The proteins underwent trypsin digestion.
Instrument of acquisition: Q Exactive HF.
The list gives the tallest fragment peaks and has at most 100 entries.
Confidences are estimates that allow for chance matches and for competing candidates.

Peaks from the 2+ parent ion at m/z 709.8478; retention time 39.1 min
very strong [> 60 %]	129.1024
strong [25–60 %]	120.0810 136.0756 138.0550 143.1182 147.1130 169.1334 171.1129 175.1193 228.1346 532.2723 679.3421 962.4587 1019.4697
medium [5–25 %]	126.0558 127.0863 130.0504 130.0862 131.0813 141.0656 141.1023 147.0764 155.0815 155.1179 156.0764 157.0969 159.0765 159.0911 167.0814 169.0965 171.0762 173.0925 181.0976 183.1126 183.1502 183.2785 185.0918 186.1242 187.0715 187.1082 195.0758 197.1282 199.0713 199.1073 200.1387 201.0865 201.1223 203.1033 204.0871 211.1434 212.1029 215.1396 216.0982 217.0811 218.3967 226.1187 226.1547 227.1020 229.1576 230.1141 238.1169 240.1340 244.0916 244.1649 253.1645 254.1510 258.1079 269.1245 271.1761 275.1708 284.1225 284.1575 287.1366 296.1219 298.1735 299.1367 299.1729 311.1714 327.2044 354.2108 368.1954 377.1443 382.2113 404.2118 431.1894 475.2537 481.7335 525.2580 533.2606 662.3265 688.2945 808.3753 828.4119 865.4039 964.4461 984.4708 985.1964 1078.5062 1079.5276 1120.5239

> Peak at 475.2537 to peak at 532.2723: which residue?
That is a gap of 57.0186, so it matches glycine (G) (residue mass 57.0215).

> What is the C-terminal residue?
Lysine, K.

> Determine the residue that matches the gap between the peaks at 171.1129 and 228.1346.
The residue mass of glycine (G) is 57.0215, which matches the gap of 57.0217.

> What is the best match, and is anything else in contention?
GLGATGPGEFGAEGAK
Certainty: 99%
Runners-up: none in contention

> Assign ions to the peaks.
120.0810 (imm F) | 129.1024 (y1-H2O+) | 130.0862 (y1-NH3+) | 143.1182 (a2+) | 147.1130 (y1+) | 171.1129 (b2+) | 200.1387 (a3+) | 201.1223 (y2-NH3+) | 212.1029 (int. GPG) | 228.1346 (b3+) | 230.1141 (int. GAT) | 258.1079 (int. GAE) | 271.1761 (a4+) | 275.1708 (y3+) | 284.1225 (int. PGE) | 287.1366 (int. GATG) | 299.1729 (b4+) | 382.2113 (b5-H2O+) | 404.2118 (y4+) | 431.1894 (int. PGEF) | 475.2537 (y5+) | 481.7335 (y10++) | 532.2723 (y6+) | 679.3421 (y7+) | 808.3753 (y8+) | 865.4039 (y9+) | 962.4587 (y10+) | 1019.4697 (y11+) | 1120.5239 (y12+)